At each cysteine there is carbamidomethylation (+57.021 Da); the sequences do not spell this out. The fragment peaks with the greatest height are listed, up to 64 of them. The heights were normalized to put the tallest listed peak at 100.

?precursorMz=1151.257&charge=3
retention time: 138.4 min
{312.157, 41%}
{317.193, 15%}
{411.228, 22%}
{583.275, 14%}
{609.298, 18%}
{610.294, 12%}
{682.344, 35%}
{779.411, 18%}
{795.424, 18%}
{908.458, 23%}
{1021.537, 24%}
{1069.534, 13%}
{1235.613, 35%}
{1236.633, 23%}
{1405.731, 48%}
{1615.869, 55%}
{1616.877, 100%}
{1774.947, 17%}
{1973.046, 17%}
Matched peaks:
| m/z | ion |
|---|---|
| 317.19 | y3 +AAR |
| 609.30 | y5 +YE |
| 779.41 | y7 +AV |
| 908.46 | y8 +E |
| 1021.54 | y9 +I |
| 1235.61 | y11 +DV |
| 1405.73 | y13 +GL |
| 1615.87 | y15 +PL |
| 583.28 | b6 |
| 682.34 | b7 +V |
| 795.42 | b8 +I |
| 312.16 | internal PDV |
| 1616.88 | y15 M+1 |
Candidates, best first:
- AAEPDVVILCSPNNPTGTPLGLDVIEAVYEAAR 0.90
PTMs: only the fixed ones; Molecular formula: C151H243N39O51S; Theoretical neutral mass: 3450.7341 Da; Backbone bonds with an ion: 11 of 32; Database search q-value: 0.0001; Observed mass: 3450.749 Da; Order taken from the database: A1-V6, L9-T18, P19-L20, G21-L22, D23-V24, A27-V28, Y29-E30, A31-R33

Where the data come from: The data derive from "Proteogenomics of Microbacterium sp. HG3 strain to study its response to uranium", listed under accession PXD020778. Sample origin: Microbacterium sp. Recorded for this sample: strain: HG3. Digestion protease: trypsin. Run on Q Exactive HF.